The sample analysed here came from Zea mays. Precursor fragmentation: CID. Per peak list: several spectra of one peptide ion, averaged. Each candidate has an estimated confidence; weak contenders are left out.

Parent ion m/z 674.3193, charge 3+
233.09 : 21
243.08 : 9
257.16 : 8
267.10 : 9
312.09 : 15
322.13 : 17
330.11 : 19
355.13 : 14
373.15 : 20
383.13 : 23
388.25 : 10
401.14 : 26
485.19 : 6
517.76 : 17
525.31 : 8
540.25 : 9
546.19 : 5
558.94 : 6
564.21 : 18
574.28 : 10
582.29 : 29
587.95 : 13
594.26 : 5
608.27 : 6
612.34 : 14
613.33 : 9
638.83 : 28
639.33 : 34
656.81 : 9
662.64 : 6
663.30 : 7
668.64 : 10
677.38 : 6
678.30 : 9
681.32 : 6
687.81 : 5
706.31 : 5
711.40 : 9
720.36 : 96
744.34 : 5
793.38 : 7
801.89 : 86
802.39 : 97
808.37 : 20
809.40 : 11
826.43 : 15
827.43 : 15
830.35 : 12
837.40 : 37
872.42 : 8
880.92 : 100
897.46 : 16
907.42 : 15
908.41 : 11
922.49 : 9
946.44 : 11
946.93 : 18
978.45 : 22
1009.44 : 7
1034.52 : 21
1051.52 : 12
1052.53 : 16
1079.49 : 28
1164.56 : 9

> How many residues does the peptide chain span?
Residues: 17.

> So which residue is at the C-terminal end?
Residue: lysine (K).

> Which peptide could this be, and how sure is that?
EMSAYYLEHADVSHIQK
Confidence in the match: near certain, 99%

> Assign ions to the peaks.
388.25 y3, 525.31 y4, 612.34 y5, 711.40 y6, 826.43 y7, 897.46 y8, 1034.52 y9, 517.76 y9²⁺, 582.29 y10²⁺, 638.83 y11²⁺, 720.36 y12²⁺, 801.89 y13²⁺, 837.40 y14²⁺, 880.92 y15²⁺, 946.44 y16²⁺, 257.16 y2-H2O, 809.40 y7-NH3, 793.38 y13-NH3²⁺, 243.08 b2-H2O, 330.11 b3-H2O, 401.14 b4-H2O, 564.21 b5-H2O, 233.09 a2, 668.64 parent-NH3³⁺, 267.10 internal EH, 322.13 internal SAY, 485.19 internal SAYY, 639.33 y11²⁺ M+1, 802.39 y13²⁺ M+1, 827.43 y7 M+1, 946.93 y16²⁺ M+1

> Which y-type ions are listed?
y3, y4, y5, y6, y7, y8, y9, y10, y11, y12, y13, y14, y15 and y16.

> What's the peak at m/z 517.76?
m/z 517.76 is y9²⁺: the last 9 residues (HADVSHIQK), charge 2+.

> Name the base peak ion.
That peak, m/z 880.92, is y15²⁺: the last 15 residues (SAYYLEHADVSHIQK), charge 2+.